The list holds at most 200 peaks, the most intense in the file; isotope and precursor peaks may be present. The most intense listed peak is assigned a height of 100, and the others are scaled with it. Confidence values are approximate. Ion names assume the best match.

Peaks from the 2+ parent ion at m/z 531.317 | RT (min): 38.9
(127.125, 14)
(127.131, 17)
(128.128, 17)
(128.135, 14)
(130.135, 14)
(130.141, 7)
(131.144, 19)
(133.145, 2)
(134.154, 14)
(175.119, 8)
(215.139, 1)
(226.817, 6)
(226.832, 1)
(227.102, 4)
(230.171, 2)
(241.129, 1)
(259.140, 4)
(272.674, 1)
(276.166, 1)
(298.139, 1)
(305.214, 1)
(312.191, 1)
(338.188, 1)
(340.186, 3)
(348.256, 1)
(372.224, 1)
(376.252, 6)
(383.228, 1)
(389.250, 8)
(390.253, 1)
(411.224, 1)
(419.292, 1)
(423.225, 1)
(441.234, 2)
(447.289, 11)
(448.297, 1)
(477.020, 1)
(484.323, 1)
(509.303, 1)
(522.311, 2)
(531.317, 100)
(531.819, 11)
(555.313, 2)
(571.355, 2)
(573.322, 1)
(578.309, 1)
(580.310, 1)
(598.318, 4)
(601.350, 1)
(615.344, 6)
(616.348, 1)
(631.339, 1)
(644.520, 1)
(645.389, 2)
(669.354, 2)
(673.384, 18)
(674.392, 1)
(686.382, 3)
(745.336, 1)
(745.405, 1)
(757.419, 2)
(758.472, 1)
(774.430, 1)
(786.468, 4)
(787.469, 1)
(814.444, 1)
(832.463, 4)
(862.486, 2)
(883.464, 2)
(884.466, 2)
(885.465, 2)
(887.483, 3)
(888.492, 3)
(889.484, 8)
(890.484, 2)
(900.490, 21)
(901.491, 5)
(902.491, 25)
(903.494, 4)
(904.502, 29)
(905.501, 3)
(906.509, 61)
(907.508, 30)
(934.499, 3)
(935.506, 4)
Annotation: y1 at 175.12, y2 at 276.17, y3 at 389.25, y5 at 615.34, y6 at 686.38, b1 at 376.25, b2 at 447.29, b4 at 673.38, b5 at 786.47, y2-NH3 at 259.14, y3-NH3 at 372.22, y5-NH3 at 598.32, y6-NH3 at 669.35, a1 at 348.26, a2 at 419.29, a4 at 645.39, a5 at 758.47, prec-H2O++ at 522.31, prec++ at 531.32, internal-APE at 298.14, internal-PEI at 340.19, internal-APEI at 411.22, internal-PEIT at 441.23, cleaved tag at 305.21, reporter ion at 127.13, reporter ion at 127.13, reporter ion at 128.13, reporter ion at 128.14, reporter ion at 130.14, reporter ion at 130.14, reporter ion at 131.14, reporter ion at 133.15, reporter ion at 134.15, y3 13C at 390.25, b2 13C at 448.30, prec++ 13C at 531.82, y5 13C at 616.35, b4 13C at 674.39, b5 13C at 787.47
Peptide candidates:
  [TMTpro]-AAPEITR [high]
PTMs: a TMTpro tag on the N-terminus
Theoretical neutral mass: 1060.6201 Da
Intensity explained: 57%
Bonds covered: 5 of 6
Residues whose order the peaks leave open: P3-E4

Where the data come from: Digestion protease: trypsin. These spectra were measured on Orbitrap Fusion Lumos.